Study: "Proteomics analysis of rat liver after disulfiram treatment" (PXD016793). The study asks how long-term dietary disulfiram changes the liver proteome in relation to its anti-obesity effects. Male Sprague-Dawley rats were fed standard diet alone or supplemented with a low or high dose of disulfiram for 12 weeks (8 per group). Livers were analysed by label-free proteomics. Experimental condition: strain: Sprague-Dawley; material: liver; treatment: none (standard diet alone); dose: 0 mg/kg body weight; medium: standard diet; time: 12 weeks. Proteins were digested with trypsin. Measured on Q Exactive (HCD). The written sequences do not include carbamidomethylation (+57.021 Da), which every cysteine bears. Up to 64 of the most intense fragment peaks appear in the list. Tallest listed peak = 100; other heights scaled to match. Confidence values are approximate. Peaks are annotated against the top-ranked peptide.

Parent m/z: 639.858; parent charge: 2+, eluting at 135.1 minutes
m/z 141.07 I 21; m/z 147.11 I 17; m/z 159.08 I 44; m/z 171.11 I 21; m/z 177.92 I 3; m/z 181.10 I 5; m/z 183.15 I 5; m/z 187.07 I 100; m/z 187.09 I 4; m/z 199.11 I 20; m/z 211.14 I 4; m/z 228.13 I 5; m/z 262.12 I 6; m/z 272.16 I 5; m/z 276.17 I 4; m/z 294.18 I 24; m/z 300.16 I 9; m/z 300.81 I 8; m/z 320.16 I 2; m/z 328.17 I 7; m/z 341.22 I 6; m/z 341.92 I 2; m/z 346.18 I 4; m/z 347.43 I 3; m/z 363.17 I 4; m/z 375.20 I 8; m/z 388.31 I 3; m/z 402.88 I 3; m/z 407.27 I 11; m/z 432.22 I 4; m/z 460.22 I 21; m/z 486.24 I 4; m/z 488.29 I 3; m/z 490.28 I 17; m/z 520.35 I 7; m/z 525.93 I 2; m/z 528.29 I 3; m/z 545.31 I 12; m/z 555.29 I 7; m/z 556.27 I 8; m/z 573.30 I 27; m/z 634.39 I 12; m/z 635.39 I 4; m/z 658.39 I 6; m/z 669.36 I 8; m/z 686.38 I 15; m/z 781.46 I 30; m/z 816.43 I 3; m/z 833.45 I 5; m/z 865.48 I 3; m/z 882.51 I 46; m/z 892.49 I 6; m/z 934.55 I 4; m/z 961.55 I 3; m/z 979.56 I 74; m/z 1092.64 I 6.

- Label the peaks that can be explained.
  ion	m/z
y1 +K	147.11
y2 +F	294.18
y3 +L	407.27
y4 +I	520.35
y5 +N	634.39
y6 +F	781.46
y7 +T	882.51
y8 +P	979.56
y8^2	490.28
y9 +L	1092.64
b2 +GE	187.07
b3 +L	300.16
y2-H2O	276.17
y7-NH3	865.48
y8-H2O	961.55
a2	159.08
a3	272.16
internal-PT-CO	171.11
internal-PT-H2O	181.10
internal-LP-CO	183.15
internal-PT	199.11
internal-LP	211.14
internal-NI	228.13
internal-FN	262.12
internal-PTF-H2O	328.17
internal-NIL	341.22
internal-PTF	346.18
internal-TFN	363.17
internal-FNI	375.20
internal-PTFN	460.22
internal-FNIL	488.29
internal-PTFNI	573.30
internal-PTFNIL	686.38

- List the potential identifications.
  GELPTFNILFK
Confidence: firm, 99%

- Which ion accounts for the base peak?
  m/z 187.07 is due to b2, that is, the first 2 residues (GE), charge 1+.

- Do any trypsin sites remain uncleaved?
  No, none.

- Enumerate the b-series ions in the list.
  b2 and b3.

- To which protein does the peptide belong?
  Cytochrome P450 2A2 (Cyp2a2, P15149), residues 101 to 111.